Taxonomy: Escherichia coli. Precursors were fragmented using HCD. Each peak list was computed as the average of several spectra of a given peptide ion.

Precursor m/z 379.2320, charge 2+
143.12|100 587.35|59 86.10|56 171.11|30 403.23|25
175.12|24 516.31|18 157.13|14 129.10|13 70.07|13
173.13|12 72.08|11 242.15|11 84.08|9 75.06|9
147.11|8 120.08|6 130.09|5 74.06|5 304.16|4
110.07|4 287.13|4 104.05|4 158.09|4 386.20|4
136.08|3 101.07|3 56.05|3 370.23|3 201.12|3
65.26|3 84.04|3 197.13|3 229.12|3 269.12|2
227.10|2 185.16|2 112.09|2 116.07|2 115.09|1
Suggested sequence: GIAIVER
Est. probability: 0.50
Competing matches: GLALVER 0.50
Interpreted peaks for the first candidate:
ion	m/z
a2	143.12
y5	587.35
immonium L/I	86.10
b2	171.11
y3	403.23
y1	175.12
y4	516.31
immonium V	72.08
b3	242.15
y2	304.16
y2-17	287.13
y1-17	158.09
y3-17	386.20
p-18(2+)	370.23
int(VE-28)	201.12
immonium E-18	84.04
int(VE)	229.12
immonium R-17	112.09